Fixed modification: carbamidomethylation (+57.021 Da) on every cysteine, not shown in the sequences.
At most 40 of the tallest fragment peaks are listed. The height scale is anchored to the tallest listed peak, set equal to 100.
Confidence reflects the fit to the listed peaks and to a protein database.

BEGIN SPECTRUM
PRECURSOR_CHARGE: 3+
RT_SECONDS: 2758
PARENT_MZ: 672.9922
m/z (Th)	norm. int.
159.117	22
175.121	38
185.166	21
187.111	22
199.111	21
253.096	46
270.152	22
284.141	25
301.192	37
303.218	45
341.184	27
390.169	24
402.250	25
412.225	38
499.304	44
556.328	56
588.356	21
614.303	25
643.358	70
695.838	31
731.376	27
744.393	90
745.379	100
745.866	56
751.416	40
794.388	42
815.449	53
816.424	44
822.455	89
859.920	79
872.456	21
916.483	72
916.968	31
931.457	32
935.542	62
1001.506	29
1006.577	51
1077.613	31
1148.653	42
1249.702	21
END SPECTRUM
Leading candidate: HDLVSLCNFHNYDNLR (85%)
Modifications: only the fixed ones
Formula: C87H129N27O27S
Share of listed intensity explained: 11%
Backbone bonds with an ion: 5 of 15
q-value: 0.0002
Protein's organism: Homo sapiens
Observed mass: 2015.955 Da
Cleavage: one end was not made by the enzyme
Residues whose order the peaks leave open: H1-D2, L3-F9, N11-D13, N14-L15
Assignments:
253.096 b2
794.388 y6
175.121 y1
931.457 y7
402.250 y3

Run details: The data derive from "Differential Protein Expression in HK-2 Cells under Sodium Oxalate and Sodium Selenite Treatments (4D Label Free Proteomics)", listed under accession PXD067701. Sample from Homo sapiens. Enzymatic digestion was performed using trypsin. Instrument: Q Exactive; fragmentation: HCD.